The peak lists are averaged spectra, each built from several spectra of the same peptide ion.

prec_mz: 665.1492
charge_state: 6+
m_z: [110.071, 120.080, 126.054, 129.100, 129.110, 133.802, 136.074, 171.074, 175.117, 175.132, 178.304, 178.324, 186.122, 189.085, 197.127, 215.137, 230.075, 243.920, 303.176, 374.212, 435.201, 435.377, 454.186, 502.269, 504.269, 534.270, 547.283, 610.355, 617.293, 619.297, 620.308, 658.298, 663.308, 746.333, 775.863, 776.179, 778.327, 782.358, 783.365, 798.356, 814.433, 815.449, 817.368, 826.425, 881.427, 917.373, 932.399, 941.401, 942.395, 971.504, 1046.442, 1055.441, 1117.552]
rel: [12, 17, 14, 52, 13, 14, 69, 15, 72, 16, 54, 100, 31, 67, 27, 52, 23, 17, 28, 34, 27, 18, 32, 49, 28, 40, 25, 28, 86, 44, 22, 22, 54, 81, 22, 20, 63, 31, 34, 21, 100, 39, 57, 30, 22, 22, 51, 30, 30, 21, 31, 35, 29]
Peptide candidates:
#1 DVNPEITDRFEFFIGGREIGNGFSELNDAEDQAQR: good
Modifications: none
Chemical formula: C172H257N49O61
Share of listed intensity explained: 26%
Cleavages seen: 9 of 34
Protein's organism: Escherichia coli
Residues the ladder does not order: D1-L26
Identified fragments: imm. F = 120.080 | imm. R = 129.110 | y1 = 175.117 | y2 = 303.176 | y3 = 374.212 | y4 = 502.269 | y5 = 617.293 | y6 = 746.333 | y7 = 817.368 | y8 = 932.399 | y9 = 1046.442

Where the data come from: The origin of the sample is Escherichia coli. Note that fragmentation was by HCD.